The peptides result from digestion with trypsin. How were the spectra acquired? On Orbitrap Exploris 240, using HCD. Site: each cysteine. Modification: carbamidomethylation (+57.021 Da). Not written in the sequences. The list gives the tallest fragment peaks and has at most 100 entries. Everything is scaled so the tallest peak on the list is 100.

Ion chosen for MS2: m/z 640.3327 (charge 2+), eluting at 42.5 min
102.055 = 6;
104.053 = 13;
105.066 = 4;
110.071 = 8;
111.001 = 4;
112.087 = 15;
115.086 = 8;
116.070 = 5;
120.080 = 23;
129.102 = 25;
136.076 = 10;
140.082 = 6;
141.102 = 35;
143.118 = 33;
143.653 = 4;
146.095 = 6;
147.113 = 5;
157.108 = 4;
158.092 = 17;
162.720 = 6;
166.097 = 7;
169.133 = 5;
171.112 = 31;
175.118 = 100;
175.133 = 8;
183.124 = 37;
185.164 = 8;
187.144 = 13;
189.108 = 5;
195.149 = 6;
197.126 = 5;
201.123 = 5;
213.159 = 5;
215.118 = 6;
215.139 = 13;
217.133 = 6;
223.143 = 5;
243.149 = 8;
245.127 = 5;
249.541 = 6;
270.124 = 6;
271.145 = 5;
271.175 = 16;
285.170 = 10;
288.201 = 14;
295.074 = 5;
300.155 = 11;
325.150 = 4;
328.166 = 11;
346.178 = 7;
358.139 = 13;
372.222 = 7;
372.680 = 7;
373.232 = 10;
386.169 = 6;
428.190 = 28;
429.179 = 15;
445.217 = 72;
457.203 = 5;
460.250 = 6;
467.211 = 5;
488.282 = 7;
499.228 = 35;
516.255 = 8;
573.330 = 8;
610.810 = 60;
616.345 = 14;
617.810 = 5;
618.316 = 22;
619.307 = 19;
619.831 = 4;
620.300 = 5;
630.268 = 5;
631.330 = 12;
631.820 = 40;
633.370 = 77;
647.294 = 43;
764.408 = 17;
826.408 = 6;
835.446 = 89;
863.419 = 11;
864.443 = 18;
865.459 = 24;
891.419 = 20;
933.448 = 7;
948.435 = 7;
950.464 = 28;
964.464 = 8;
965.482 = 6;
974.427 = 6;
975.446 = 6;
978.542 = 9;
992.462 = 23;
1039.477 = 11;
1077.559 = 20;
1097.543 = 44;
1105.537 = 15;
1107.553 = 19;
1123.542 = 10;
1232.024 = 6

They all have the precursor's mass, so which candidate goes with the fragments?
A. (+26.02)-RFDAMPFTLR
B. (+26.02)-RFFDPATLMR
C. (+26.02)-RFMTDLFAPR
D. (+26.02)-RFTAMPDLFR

Answer A: (+26.02)-RFDAMPFTLR.

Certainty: highly likely
Assigned peaks: 104.05 imm M | 112.09 imm R-NH3 | 120.08 imm F | 157.11 y1-H2O | 158.09 y1-NH3 | 175.12 y1 | 183.12 b1 | 187.14 int TL-CO | 197.13 int TL-H2O | 215.14 int TL | 217.13 int PF-CO | 245.13 int PF | 271.18 y2-NH3 | 288.20 y2 | 372.22 y3-NH3 | 372.68 b6++ | 428.19 b3-NH3 | 445.22 b3 | 499.23 b4-NH3 | 516.26 b4 | 616.35 y5-NH3 | 630.27 b5-NH3 | 631.33 precursor-H2O++ | 631.82 precursor-NH3++ | 633.37 y5 | 647.29 b5 | 764.41 y6 | 835.45 y7 | 863.42 a7 | 891.42 b7 | 933.45 y8-NH3 | 950.46 y8 | 964.46 a8 | 975.45 b8-NH3 | 992.46 b8 | 1097.54 y9 | 1105.54 b9